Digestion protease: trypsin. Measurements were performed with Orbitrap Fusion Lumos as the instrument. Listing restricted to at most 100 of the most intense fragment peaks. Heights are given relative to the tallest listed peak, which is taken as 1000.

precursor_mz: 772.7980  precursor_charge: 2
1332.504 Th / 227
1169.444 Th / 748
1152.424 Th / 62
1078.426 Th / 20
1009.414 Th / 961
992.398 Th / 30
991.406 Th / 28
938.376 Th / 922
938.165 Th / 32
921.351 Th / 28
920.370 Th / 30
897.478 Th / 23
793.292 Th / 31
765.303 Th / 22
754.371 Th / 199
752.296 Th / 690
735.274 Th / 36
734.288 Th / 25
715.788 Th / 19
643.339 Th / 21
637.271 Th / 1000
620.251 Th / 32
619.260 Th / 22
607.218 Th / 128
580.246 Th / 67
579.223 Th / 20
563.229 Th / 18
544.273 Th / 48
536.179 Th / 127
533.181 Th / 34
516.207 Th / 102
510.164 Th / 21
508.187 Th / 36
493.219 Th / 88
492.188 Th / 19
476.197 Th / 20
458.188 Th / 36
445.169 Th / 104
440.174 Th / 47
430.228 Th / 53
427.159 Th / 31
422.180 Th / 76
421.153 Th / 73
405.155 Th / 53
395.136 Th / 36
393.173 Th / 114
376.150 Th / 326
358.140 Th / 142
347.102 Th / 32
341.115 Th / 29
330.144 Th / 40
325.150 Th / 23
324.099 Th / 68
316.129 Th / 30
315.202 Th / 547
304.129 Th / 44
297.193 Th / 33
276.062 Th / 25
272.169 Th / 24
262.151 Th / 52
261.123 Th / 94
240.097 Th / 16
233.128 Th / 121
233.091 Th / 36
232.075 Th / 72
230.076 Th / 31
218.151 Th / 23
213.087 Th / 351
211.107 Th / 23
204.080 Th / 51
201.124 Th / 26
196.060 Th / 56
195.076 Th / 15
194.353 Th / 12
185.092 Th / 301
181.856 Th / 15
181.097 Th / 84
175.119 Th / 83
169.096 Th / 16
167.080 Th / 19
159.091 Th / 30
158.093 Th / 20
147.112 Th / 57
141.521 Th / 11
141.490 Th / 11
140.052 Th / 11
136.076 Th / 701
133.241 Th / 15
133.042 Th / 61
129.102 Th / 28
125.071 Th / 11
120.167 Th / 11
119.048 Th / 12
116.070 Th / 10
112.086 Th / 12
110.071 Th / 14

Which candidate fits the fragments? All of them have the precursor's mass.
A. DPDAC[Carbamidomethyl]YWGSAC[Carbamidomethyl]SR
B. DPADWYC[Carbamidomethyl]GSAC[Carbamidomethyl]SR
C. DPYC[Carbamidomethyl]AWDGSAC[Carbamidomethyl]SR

DPYC[Carbamidomethyl]AWDGSAC[Carbamidomethyl]SR, candidate C. Count of matched b and y ions: 8 for A, 8 for B and 16 for C.

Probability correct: 0.99
Peaks accounted for:
| m/z | ion |
|---|---|
| 112.09 | imm(R-NH3) |
| 133.04 | imm(C(cam)) |
| 136.08 | imm(Y) |
| 158.09 | y1-NH3 |
| 159.09 | imm(W) |
| 175.12 | y1 |
| 185.09 | a2 |
| 195.08 | b2-H2O |
| 204.08 | internal C[Carbamidomethyl]A-CO |
| 213.09 | b2 |
| 232.08 | internal C[Carbamidomethyl]A |
| 233.13 | internal PY-CO |
| 261.12 | internal PY |
| 262.15 | y2 |
| 324.10 | internal YC[Carbamidomethyl] |
| 358.14 | b3-H2O |
| 376.15 | b3 |
| 395.14 | internal YC[Carbamidomethyl]A |
| 405.16 | y3-NH3 |
| 421.15 | internal PYC[Carbamidomethyl] |
| 422.18 | y3 |
| 492.19 | internal PYC[Carbamidomethyl]A |
| 493.22 | y4 |
| 508.19 | a4 |
| 533.18 | internal C[Carbamidomethyl]AWD |
| 536.18 | b4 |
| 563.23 | y5-NH3 |
| 579.22 | a5 |
| 580.25 | y5 |
| 607.22 | b5 |
| 619.26 | y6-H2O |
| 637.27 | y6 |
| 734.29 | y7-H2O |
| 735.27 | y7-NH3 |
| 752.30 | y7 |
| 765.30 | a6 |
| 793.29 | b6 |
| 920.37 | y8-H2O |
| 921.35 | y8-NH3 |
| 938.38 | y8 |
| 991.41 | y9-H2O |
| 1009.41 | y9 |
| 1152.42 | y10-NH3 |
| 1169.44 | y10 |
| 1332.50 | y11 |